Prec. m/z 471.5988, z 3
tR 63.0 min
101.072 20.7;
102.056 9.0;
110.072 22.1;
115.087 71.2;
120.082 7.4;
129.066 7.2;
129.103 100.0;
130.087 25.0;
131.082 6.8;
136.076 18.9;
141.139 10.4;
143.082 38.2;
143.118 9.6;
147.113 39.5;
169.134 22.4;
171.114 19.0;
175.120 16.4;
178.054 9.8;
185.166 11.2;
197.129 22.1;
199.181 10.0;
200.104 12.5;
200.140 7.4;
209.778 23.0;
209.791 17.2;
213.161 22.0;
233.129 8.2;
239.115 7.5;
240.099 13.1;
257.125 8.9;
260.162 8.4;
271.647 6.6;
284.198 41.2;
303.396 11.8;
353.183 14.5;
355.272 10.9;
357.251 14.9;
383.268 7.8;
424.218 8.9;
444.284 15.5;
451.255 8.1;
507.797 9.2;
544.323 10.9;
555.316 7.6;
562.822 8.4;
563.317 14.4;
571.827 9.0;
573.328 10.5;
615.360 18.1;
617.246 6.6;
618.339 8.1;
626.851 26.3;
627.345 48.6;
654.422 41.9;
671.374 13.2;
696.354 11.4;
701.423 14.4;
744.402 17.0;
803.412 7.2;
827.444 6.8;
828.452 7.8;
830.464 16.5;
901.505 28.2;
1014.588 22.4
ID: AAQQLAEKESPIK
Confidence: firm
Molecular formula: C61H105N17O21
Calculated monoisotopic mass: 1411.7671 Da
Precursor error: +5.3 ppm
Cleavages seen: 11 of 12
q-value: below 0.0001
Species: Drosophila melanogaster
Precursor neutral mass: 1411.775 Da
Residues the ladder does not order: P11-I12
Marked peaks:
y1 147.11
y3 357.25
y4 444.28
y5 573.33
y6 701.42
y7 830.46
y8 901.51
y8(2+) 451.26
y9 1014.59
y9(2+) 507.80
y10(2+) 571.83
y12(2+) 671.37
b2 143.08
y1-H2O 129.10
y1-NH3 130.09
y5-H2O 555.32
y10-H2O(2+) 562.82
y10-NH3(2+) 563.32
y11-H2O(2+) 626.85
y11-NH3(2+) 627.35
a2 115.09
immonium Q 101.07
immonium E 102.06

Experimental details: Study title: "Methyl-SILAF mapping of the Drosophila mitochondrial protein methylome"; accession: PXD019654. Derived from Drosophila melanogaster. Digestion of the proteins employed trypsin. The fragmentation method was HCD.